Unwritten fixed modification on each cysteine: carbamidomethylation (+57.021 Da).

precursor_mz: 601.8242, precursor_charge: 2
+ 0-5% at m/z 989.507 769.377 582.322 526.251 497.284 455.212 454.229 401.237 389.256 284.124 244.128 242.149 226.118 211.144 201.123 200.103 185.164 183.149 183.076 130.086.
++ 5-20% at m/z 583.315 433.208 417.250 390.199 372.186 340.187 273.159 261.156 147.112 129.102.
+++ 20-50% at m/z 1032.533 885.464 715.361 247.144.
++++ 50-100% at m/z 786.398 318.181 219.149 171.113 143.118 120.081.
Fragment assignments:
147.11: y1 +K
261.16: y2 +N
390.20: y3 +E
715.36: y6 +DPI
786.40: y7 +A
885.46: y8 +V
1032.53: y9 +F
171.11: b2 +AV
318.18: b3 +F
417.25: b4 +V
129.10: y1-H2O
130.09: y1-NH3
244.13: y2-NH3
372.19: y3-H2O
582.32: y5-H2O
769.38: y7-NH3
143.12: a2
389.26: a4
183.15: int(PI-CO)
211.14: int(PI)
219.15: int(VF-CO)
247.14: int(VF)
284.12: int(ADP)
340.19: int(PIE)
433.21: int(FVAD)
454.23: int(PIEN)
455.21: int(DPIE)
120.08: Imm-F
Sequence: AVFVADPIENK, confident
Mods: none
Chemical formula: C55H87N13O17
Mass error: -0.4 ppm
Stretches of unproven order: A1-V2, D6-I8

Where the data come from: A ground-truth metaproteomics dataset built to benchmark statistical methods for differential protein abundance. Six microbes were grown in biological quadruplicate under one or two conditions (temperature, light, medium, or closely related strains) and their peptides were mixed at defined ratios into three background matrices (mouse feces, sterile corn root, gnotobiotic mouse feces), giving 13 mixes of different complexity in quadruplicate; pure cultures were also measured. Peptides were generated by digestion with trypsin. MS/MS on Orbitrap Exploris 480, fragmentation by HCD.